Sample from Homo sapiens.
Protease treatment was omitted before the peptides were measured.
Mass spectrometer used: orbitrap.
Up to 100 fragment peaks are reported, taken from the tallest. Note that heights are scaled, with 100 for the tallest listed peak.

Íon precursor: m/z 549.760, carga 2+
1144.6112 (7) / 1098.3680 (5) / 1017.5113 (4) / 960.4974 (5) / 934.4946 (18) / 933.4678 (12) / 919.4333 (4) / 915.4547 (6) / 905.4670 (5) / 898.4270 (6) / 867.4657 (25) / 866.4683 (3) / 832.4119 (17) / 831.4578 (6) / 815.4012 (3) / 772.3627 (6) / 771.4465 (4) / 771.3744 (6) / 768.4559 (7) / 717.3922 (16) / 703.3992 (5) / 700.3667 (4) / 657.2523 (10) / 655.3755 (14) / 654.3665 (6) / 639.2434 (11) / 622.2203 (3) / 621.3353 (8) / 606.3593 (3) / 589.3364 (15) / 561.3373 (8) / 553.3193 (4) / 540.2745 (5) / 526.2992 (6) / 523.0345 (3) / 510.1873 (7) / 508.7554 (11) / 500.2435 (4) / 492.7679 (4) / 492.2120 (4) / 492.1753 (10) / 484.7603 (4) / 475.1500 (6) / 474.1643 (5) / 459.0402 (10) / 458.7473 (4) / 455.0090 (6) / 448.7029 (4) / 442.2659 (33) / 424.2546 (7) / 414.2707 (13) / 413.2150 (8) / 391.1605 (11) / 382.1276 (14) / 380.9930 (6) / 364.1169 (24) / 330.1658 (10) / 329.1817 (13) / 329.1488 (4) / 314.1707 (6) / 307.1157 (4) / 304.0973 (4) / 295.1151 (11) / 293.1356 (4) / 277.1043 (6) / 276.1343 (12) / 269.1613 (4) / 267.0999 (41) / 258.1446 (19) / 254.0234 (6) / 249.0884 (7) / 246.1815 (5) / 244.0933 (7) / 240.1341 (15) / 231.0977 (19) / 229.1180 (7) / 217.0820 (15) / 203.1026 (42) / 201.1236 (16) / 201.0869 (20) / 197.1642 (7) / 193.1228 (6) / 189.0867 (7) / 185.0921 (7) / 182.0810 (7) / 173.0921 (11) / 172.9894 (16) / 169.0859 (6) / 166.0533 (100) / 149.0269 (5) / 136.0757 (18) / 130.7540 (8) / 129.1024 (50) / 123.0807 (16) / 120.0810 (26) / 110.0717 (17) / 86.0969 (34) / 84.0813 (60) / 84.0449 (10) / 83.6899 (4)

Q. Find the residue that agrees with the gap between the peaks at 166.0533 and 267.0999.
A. The residue matching the gap of 101.0466 is threonine (T), residue mass 101.0477.

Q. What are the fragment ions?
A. 166.0533 y1+, 84.0813 immonium K-NH3, 203.1026 y2-CH4SO+, 267.0999 y2+, 86.0969 immonium L/I, 442.2659 b4+, 120.0810 immonium F, 364.1169 y3-H2O+, 258.1446 b2+, 832.4119 b7+, 717.3922 b6+, 589.3364 b5+, 240.1341 b2-H2O+, 382.1276 y3+, 414.2707 a4+, 329.1817 b3+, 933.4678 b8+, 391.1605 internal FQD, 639.2434 y5-H2O+, 84.0449 immonium E-H2O, 657.2523 y5+, 492.1753 y4-H2O+, 561.3373 a5+, 249.0884 y2-H2O+, 510.1873 y4+, 424.2546 b4-H2O+, 314.1707 internal EAI, 915.4547 b8-H2O+, 905.4670 a8+, 492.2120 internal FQDT, 700.3667 b6-NH3+

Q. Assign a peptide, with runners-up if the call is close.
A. KEAIFQDTM(ox)
Reliability: very strong

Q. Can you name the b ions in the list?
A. b2, b3, b4, b5, b6, b7 and b8.

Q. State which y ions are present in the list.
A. y1, y2, y3, y4 and y5.